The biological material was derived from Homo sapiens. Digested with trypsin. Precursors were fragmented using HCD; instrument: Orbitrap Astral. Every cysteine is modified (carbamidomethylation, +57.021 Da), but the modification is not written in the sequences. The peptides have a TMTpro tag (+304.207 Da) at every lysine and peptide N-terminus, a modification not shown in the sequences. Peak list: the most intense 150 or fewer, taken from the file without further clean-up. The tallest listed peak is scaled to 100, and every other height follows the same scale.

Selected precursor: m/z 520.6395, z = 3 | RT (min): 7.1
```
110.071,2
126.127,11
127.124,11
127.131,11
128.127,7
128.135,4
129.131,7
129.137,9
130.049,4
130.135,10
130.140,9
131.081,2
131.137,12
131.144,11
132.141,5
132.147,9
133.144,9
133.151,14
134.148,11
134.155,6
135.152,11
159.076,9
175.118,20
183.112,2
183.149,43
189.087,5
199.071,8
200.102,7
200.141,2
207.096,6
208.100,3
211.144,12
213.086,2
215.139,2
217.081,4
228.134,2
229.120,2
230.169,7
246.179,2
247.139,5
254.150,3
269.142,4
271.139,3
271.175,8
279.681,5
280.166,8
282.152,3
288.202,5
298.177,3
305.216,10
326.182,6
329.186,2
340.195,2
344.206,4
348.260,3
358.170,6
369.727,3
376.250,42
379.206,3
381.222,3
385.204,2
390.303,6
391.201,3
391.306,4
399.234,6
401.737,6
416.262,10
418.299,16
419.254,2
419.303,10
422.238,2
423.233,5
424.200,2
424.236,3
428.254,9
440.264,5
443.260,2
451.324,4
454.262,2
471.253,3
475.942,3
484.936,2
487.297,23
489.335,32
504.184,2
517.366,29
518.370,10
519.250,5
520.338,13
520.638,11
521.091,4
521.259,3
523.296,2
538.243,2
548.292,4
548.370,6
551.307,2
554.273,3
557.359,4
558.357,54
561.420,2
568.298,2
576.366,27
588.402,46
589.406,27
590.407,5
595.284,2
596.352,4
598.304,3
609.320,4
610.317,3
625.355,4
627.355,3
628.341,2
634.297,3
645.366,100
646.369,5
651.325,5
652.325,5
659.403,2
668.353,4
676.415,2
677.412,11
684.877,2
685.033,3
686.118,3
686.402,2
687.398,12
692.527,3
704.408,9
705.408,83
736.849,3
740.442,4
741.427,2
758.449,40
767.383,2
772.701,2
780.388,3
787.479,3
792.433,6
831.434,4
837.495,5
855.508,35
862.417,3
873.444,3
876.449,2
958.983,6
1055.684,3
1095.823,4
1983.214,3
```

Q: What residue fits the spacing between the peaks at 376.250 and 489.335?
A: The two peaks differ by 113.085; this matches leucine or isoleucine (L/I), residue mass 113.084.

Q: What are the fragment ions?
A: 175.118 y1 +R; 288.202 y2 +L; 416.262 y3 +Q; 487.297 y4 +A; 645.366 y6 +SA; 758.449 y7 +L; 855.508 y8 +P; 428.254 y8^2; 376.250 b1 +A; 489.335 b2 +L; 576.366 b3 +S; 705.408 b4 +E; 271.175 y2-17; 399.234 y3-17; 627.355 y6-18; 628.341 y6-17; 740.442 y7-18; 741.427 y7-17; 837.495 y8-18; 419.254 y8-18^2; 558.357 b3-18; 687.398 b4-18; 348.260 a1; 548.370 a3; 677.412 a4; 520.638 parent^3; 131.081 SA-28 internal; 159.076 SA internal; 183.149 PL-28 internal; 189.087 SE-28 internal; 199.071 SE-18 internal; 200.102 AQ internal; 211.144 PL internal; 217.081 SE internal; 271.139 AAQ internal; 280.166 PLS-18 internal; 298.177 PLS internal; 358.170 SAAQ internal; 305.216 whole tag; 126.127 reporter; 127.124 reporter; 127.131 reporter; 128.127 reporter; 128.135 reporter; 129.131 reporter; 129.137 reporter; 130.135 reporter; 130.140 reporter; 131.137 reporter; 131.144 reporter; 132.141 reporter; 132.147 reporter; 133.144 reporter; 133.151 reporter; 134.148 reporter; 134.155 reporter; 135.152 reporter; 646.369 y6 13C

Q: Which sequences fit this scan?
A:
1. ALSEPLSAAQLR | 0.99

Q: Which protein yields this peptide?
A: Cholinephosphotransferase 1 (CHPT1, Q8WUD6), residues 16 to 27.

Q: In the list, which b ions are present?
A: b1, b2, b3 and b4.

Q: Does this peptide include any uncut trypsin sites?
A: It has none.

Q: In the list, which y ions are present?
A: y1, y2, y3, y4, y6, y7 and y8.